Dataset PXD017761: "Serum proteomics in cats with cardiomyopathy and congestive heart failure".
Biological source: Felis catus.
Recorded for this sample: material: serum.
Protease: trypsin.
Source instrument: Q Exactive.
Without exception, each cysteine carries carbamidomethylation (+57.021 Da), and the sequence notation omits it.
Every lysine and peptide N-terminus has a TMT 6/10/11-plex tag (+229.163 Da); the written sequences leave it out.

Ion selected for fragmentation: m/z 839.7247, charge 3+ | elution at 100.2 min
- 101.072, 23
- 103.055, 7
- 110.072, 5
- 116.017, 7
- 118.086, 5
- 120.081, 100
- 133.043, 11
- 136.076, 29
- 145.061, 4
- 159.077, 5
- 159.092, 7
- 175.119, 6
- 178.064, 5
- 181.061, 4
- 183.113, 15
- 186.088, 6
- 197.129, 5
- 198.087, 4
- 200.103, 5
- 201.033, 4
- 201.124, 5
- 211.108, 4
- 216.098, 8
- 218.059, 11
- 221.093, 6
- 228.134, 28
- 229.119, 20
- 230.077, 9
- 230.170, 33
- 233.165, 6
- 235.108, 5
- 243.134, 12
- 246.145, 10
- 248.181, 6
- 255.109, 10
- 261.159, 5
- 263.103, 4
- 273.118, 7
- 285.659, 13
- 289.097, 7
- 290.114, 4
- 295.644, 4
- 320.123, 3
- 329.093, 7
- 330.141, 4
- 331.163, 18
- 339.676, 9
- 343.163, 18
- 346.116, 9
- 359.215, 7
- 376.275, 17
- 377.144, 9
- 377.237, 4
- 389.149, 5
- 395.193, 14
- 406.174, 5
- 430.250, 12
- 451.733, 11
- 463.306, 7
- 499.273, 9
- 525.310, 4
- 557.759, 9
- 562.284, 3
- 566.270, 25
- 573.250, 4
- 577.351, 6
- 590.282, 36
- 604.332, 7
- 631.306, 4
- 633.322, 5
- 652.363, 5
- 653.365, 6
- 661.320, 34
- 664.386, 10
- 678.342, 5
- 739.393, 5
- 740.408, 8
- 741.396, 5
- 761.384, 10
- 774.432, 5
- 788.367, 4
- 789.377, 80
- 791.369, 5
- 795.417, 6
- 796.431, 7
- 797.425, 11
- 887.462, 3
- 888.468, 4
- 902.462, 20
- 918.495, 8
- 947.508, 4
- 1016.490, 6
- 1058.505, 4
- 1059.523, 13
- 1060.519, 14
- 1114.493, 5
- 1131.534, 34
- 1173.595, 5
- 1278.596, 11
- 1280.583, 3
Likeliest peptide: EACAQLNDFLEVYGSQGCQV
How sure: near certain
Molecular formula: C104[13C]4H166N27[15N]O37S2 | Theoretical neutral mass: 2516.1515 Da | Matched intensity: 53% | Cleavages seen: 11 of 19 | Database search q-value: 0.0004 | Protein match: C4a anaphylatoxin (A0ABI7YU38) | Residues: 1829-1848 | Precursor neutral mass: 2516.152 Da | Order taken from the database: N7-D8, L10-G17
Ion assignments:
ion	m/z
y1	118.086
y2	246.145
y3	406.174
b1	359.215
b2	430.250
b3	590.282
b4	661.320
b5	789.377
b6	902.462
b8	1131.534
b9	1278.596
y2-H2O	228.134
y2-NH3	229.119
y3-NH3	389.149
a3	562.284
a4	633.322
a5	761.384
int(GSQ-H2O)	255.109
int(GSQ)	273.118
int(GSQG)	330.141
int(LND)	343.163
int(QGC)	346.116
int(NDF)	377.144
immonium Q	101.072
immonium F	120.081
immonium C(cam)	133.043
immonium Y	136.076
tag ion	230.170